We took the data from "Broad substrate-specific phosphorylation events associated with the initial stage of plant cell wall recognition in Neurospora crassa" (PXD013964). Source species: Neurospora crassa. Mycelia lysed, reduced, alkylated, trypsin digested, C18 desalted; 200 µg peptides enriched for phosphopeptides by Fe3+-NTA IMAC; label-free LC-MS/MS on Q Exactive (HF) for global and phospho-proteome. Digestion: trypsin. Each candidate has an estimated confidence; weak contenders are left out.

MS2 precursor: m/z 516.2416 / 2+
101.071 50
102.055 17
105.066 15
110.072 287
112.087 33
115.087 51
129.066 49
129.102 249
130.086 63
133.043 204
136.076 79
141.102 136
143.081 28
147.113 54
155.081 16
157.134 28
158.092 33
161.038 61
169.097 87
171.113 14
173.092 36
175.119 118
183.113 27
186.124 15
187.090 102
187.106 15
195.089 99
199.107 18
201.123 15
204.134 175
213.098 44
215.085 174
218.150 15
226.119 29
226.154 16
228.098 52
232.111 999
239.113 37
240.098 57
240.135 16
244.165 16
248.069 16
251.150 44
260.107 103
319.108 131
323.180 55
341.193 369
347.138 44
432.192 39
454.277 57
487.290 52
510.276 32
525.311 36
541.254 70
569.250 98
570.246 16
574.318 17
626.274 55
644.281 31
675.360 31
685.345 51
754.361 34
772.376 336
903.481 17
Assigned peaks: imm. H (110.072), y1-H2O+ (129.102), y1-NH3+ (130.086), a1+ (133.043), y1+ (147.113), y2-H2O+ (186.124), y2-NH3+ (187.106), internal HG (195.089), y2+ (204.134), a2+ (232.111), internal SC(cam) (248.069), internal IH (251.150), b2+ (260.107), internal SC(cam)A (319.108), y3-H2O+ (323.180), y3+ (341.193), b3+ (347.138), internal SC(cam)AI (432.192), y4+ (454.277), y5+ (525.311), y6+ (685.345), y7-H2O+ (754.361), y7+ (772.376)
Proposed peptide: C(cam)VSC(cam)AIHGK 0.99
Modifications: carbamidomethylation on C1 and carbamidomethylation on C4 | Error: -0.2 ppm | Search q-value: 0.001 | Protein: Small ribosomal subunit protein eS26 (rps-26, P21772) | Residues: 74-82 | Specificity: one end was not made by the enzyme | Order taken from the database: C1-V2